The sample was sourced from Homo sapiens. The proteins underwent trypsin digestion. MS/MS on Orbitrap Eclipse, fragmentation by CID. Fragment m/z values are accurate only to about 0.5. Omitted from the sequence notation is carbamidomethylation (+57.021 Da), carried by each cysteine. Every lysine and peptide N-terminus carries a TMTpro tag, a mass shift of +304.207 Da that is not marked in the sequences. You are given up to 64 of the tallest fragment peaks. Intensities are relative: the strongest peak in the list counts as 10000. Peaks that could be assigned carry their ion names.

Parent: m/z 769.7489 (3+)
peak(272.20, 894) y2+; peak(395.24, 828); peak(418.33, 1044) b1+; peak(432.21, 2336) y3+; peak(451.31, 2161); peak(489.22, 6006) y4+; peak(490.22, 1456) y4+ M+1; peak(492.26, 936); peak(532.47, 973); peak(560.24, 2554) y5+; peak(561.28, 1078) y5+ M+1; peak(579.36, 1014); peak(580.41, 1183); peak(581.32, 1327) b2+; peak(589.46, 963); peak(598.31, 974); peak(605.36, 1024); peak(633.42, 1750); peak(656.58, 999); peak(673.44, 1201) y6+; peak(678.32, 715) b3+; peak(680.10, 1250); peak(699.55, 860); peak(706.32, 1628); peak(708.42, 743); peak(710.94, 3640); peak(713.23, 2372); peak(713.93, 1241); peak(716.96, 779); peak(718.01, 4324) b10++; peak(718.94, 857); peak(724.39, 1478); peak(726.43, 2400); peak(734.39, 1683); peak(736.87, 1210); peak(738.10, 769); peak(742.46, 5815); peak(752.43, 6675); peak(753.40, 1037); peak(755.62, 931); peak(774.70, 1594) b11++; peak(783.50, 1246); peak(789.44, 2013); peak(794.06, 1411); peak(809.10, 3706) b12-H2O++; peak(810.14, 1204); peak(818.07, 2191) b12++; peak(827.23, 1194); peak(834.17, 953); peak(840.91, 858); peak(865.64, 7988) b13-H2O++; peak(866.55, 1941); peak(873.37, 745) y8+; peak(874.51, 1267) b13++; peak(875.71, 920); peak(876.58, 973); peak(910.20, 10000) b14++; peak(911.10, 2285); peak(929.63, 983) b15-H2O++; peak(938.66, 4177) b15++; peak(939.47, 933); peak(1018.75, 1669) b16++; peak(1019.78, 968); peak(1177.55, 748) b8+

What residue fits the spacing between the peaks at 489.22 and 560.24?
Observed 71.02, residue mass 71.04, matched to alanine (A).

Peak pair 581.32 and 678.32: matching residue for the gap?
It works out to 97.00, which fits proline (P) (residue mass 97.05).

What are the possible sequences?
#1 LYPLADSLQELSLAGCPR: 0.99

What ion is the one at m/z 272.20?
At m/z 272.20: y2+, corresponding to the last 2 residues (PR), charge 1+.

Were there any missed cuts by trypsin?
It has none.

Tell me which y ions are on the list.
y2, y3, y4, y5, y6 and y8.

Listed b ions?
b1, b2, b3, b8, b10, b11, b12, b13, b14, b15 and b16.